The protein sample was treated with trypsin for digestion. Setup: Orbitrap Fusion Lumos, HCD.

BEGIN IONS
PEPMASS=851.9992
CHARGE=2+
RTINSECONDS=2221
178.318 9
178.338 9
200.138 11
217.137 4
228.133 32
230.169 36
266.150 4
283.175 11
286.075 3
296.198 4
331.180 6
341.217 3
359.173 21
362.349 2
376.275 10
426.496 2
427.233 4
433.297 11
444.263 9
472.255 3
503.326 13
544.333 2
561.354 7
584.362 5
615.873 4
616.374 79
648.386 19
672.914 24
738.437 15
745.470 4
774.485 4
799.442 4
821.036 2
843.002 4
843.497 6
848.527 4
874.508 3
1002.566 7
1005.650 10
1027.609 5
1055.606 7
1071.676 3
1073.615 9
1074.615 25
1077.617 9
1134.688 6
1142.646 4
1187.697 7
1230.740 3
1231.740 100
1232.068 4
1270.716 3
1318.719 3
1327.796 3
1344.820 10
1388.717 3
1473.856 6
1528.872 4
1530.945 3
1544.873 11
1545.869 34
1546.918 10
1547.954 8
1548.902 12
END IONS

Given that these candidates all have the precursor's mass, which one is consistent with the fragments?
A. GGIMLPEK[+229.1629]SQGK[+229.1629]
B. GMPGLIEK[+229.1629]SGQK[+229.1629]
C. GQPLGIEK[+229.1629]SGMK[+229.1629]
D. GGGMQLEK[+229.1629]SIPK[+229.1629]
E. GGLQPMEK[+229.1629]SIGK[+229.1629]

GGIMLPEK[+229.1629]SQGK[+229.1629], labeled A.

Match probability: 99%
Ions assigned:
200.138 → a3
228.133 → b3
230.169 → whole tag
331.180 → a4
359.173 → b4
376.275 → y1
433.297 → y2
444.263 → a5
472.255 → b5
544.333 → y3-NH3
561.354 → y3
584.362 → internal-PEK[+229.1629]
616.374 → y7 2+
648.386 → y4
672.914 → y8 2+
738.437 → y9 2+
843.002 → precursor-H2O 2+
843.497 → precursor-H2O 2+ M+1
1005.650 → y5
1027.609 → a8
1055.606 → b8
1134.688 → y6
1142.646 → b9
1231.740 → y7
1270.716 → b10
1327.796 → y8-NH3
1344.820 → y8